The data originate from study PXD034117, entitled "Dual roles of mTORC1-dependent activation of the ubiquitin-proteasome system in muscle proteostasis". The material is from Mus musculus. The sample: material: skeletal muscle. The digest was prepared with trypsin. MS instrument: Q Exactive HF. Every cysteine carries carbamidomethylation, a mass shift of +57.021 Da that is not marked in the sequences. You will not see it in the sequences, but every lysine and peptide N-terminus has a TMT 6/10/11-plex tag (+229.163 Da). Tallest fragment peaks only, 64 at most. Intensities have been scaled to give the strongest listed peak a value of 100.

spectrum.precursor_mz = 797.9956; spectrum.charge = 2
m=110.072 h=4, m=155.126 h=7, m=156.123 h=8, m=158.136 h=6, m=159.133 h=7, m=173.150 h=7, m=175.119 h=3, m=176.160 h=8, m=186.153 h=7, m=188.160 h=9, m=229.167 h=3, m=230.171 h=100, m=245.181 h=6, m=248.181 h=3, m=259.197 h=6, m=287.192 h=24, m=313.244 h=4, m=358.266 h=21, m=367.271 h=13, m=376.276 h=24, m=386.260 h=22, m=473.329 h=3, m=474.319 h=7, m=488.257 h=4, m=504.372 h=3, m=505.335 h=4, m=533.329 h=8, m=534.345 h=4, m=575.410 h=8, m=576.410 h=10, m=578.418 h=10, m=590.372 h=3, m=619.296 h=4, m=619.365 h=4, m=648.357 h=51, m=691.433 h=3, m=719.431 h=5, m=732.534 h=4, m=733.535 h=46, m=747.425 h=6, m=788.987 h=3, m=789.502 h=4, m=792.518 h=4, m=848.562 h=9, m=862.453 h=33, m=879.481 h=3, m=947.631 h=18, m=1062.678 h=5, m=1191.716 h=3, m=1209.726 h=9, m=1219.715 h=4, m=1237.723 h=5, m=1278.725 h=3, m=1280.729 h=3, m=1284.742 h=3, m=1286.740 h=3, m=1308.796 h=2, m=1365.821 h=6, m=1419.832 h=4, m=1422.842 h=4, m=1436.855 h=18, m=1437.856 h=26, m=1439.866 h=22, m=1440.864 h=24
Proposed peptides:
  GVFDVDKK [0.99]
Monoisotopic mass: 1593.9699 Da
Error: +4.2 ppm
Protein: Succinyl-CoA:3-ketoacid coenzyme A transferase 1, mitochondrial (Oxct1, Q9D0K2)
Protein positions: 474-481
Species: Mus musculus
Observed mass: 1593.977 Da
Stretches of unproven order: none
Annotation: 230.171 intact tag, 648.357 b4, 733.535 y2, 862.453 b6, 287.192 b1, 376.276 y1, 386.260 b2, 358.266 a2, 947.631 y4, 848.562 y3, 1209.726 y6, 533.329 b3, 474.319 y4++, 747.425 b5, 259.197 a1, 719.431 a5, 505.335 a3, 1219.715 b7, 788.987 p-H2O++, 1191.716 y6-H2O, 1308.796 y7